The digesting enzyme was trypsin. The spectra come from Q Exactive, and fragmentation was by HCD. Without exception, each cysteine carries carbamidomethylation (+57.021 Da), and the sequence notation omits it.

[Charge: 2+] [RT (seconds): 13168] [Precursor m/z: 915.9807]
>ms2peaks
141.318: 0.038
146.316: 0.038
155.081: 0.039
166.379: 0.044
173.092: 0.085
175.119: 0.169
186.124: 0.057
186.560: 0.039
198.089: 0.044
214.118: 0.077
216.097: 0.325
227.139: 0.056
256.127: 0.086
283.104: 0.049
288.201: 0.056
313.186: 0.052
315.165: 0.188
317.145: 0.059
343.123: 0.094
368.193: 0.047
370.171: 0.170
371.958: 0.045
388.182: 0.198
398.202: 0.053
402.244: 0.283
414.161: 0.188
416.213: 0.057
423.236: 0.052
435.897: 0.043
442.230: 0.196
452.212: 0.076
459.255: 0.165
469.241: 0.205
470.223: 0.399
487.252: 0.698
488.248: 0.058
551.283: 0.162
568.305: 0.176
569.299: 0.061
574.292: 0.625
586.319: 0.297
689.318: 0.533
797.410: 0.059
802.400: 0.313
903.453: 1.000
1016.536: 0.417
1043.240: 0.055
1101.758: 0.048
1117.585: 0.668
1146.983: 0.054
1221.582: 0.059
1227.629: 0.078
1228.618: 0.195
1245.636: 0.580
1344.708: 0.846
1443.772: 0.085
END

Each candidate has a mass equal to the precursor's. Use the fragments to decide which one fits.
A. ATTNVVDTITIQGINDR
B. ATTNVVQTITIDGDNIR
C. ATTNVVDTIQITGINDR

The peptide is ATTNVVQTITIDGDNIR (B).

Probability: 99%
Fragment annotation:
175.119,y1+
288.201,y2+
402.244,y3+
574.292,y5+
689.318,y6+
802.400,y7+
903.453,y8+
1016.536,y9+
1117.585,y10+
1245.636,y11+
1344.708,y12+
1443.772,y13+
173.092,b2+
388.182,b4+
487.252,b5+
586.319,b6+
1227.629,y11-H2O+
1228.618,y11-NH3+
155.081,b2-H2O+
256.127,b3-H2O+
370.171,b4-H2O+
469.241,b5-H2O+
470.223,b5-NH3+
568.305,b6-H2O+
569.299,b6-NH3+
797.410,b8-H2O+
459.255,a5+
186.124,internal NV-CO
198.089,internal TN-H2O
214.118,internal NV
216.097,internal TN
313.186,internal NVV
315.165,internal TNV
317.145,internal TTN
416.213,internal TTNV